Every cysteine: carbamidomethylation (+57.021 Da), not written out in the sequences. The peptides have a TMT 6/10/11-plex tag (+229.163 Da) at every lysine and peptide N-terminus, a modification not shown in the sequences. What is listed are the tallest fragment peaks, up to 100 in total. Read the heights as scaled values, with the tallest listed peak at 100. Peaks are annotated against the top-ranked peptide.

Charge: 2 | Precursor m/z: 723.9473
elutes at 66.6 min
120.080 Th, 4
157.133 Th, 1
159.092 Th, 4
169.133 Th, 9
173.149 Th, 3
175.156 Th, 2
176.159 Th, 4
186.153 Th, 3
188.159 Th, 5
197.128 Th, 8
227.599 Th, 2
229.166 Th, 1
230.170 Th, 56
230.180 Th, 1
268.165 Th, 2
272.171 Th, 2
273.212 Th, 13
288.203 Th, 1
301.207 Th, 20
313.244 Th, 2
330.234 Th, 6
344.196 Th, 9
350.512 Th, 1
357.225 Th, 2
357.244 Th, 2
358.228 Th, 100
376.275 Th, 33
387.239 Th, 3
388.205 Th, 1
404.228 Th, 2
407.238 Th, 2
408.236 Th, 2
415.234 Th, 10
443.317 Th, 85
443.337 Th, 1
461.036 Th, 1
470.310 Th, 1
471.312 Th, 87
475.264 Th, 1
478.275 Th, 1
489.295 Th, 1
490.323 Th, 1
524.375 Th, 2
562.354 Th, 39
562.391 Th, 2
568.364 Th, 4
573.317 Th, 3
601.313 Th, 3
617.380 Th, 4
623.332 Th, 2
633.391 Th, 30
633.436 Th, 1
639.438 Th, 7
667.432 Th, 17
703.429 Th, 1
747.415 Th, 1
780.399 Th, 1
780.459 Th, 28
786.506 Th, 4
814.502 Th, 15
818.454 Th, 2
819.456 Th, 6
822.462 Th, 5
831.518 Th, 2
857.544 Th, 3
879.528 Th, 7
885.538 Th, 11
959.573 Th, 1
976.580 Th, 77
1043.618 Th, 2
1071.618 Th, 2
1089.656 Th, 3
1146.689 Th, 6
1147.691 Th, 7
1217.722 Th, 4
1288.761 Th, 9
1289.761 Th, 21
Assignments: 376.275 is y1, 562.354 is y2, 633.391 is y3, 780.459 is y4, 879.528 is y5, 976.580 is y6, 1089.656 is y7, 1146.689 is y8, 301.207 is b1, 358.228 is b2, 471.312 is b3, 568.364 is b4, 667.432 is b5, 814.502 is b6, 885.538 is b7, 1071.618 is b8, 273.212 is a1, 330.234 is a2, 443.317 is a3, 639.438 is a5, 786.506 is a6, 857.544 is a7, 1043.618 is a8, 169.133 is int PV-CO, 197.128 is int PV, 268.165 is int GIP, 344.196 is int PVF, 415.234 is int PVFA, 601.313 is int PVFAW, 120.080 is imm. F, 159.092 is imm. W, 230.170 is cleaved tag, 1147.691 is y8 M+1
Best candidate: AGIPVFAWK
ID confidence: 99%
PTMs: only the fixed ones
Monoisotopic mass: 1445.8801 Da
Precursor error: -0.0 ppm
Explained intensity: 86%
Precursor neutral mass: 1445.880 Da

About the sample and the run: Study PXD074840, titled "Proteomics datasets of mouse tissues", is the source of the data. The sample was prepared from Mus musculus. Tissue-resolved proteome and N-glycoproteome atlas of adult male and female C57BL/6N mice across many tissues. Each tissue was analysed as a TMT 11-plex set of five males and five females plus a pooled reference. Sample details: strain: C57BL/6N; sex: male and female mixed in TMT set. enzyme=trypsin. Mass spectrometer: Orbitrap Exploris 240. Fragmentation method: HCD.